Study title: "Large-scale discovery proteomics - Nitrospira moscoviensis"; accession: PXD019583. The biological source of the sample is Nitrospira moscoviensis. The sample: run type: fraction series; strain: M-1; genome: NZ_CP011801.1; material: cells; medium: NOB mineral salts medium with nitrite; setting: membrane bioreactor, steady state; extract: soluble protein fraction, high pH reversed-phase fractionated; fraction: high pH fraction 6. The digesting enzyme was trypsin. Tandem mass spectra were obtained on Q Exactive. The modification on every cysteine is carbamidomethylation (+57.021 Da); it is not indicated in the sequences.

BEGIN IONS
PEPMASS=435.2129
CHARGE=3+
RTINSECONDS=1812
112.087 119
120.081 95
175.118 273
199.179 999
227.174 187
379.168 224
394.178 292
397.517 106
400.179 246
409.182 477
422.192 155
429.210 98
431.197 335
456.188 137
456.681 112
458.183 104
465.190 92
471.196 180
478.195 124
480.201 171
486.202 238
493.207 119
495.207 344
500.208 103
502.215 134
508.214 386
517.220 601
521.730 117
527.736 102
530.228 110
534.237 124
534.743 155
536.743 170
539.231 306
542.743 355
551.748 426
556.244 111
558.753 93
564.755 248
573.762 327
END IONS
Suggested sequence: unassigned
Precursor neutral mass: 1302.617 Da